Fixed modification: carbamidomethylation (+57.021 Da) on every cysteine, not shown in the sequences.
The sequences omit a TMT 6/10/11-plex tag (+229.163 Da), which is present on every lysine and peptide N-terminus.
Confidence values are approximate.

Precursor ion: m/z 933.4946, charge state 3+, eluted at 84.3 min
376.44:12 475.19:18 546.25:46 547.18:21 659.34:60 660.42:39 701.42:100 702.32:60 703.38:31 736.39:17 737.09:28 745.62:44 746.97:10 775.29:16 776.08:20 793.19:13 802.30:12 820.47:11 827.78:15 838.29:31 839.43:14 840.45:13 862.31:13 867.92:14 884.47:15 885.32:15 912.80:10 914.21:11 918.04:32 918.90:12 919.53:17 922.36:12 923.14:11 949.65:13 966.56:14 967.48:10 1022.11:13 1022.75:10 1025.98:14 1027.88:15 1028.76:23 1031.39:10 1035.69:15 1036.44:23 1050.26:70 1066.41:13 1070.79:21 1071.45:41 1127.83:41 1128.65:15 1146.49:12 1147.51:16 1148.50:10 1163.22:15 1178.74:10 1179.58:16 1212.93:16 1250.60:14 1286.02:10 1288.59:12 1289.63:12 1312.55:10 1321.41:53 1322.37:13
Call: SNDIPGAFDAANSMLVQHPEVK
Estimated confidence: 99%
PTMs: only the fixed ones
Molecular formula: C117[13C]8H198N30[15N]2O38S
Calculated mass: 2797.4475 Da
Backbone bonds with an ion: 12 of 21
Source protein: L-arabinose-binding periplasmic protein (araF, P02924)
Order not shown by the fragments: S1-D3, G6-D9, N12-S13, P19-E20, V21-K22
Peak labels: 475.19 (y2), 546.25 (b3), 547.18 (b3 isotope), 659.34 (b4), 701.42 (y4), 736.39 (b13-H2O^2), 745.62 (b13^2), 820.47 (y5-H2O), 838.29 (y5), 839.43 (y5 isotope), 867.92 (b15^2), 884.47 (b7 or y14^2), 966.56 (y6), 967.48 (y6 isotope), 1022.11 (y17^2), 1070.79 (y18^2), 1146.49 (b9), 1178.74 (y8), 1288.59 (b11), 1289.63 (b11 isotope)

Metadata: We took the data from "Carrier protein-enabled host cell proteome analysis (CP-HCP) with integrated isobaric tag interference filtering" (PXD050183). The biological material was derived from Escherichia coli. Recorded for this sample: strain: DH5-alpha; material: cell lysate digest; medium: LB broth. Peptides were produced with trypsin as the protease. Instrument: Orbitrap Fusion, CID. Fragments were measured at unit resolution, so match them within 0.5 m/z.